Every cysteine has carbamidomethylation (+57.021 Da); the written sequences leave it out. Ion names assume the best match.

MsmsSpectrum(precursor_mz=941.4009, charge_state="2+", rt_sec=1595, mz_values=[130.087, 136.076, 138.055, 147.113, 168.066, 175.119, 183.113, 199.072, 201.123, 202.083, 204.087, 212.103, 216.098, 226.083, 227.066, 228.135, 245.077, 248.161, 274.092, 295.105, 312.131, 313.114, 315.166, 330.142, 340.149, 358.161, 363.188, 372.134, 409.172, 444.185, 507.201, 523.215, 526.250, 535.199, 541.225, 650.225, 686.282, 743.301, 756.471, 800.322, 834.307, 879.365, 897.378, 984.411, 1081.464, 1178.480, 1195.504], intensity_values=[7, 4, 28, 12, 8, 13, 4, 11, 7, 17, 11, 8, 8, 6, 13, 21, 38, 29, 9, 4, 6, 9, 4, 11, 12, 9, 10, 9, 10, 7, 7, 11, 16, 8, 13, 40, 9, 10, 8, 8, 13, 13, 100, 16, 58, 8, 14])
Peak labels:
y1-NH3	130.09
immonium Y	136.08
y1	147.11
internal-NS	202.08
internal-NP	212.10
internal-SQ	216.10
b2-H2O	227.07
internal-LN	228.14
b2	245.08
y2	248.16
internal-NSQ-H2O	312.13
internal-LNS	315.17
internal-NSQ	330.14
b3-H2O	340.15
b3	358.16
y3	363.19
internal-PGGC	372.13
internal-NSQN	444.19
y4	526.25
internal-PGGCY	535.20
internal-PGGCYD	650.23
y5	686.28
y6	743.30
y7	800.32
y8-H2O	879.37
y8	897.38
y9	984.41
y10	1081.46
y11-NH3	1178.48
y11	1195.50
Potential peptides: {"EDLNSQNPSPGGCYDTK": "99%"}
Modifications: only the fixed ones
Elemental formula: C76H116N22O32S
Monoisotopic mass: 1880.7847 Da
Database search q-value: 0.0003
Species: Equus caballus
Order taken from the database: E1-D2, N4-Q6

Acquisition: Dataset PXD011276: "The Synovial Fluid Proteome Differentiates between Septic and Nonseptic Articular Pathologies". Origin (species): Equus caballus. Sample conditions: material: synovial fluid; health: healthy; collection: post mortem, abattoir; extract: ProteoMiner low-abundance protein enrichment, on-bead tryptic digest. Proteins were subjected to digestion with trypsin. Tandem mass spectra were obtained on Q Exactive.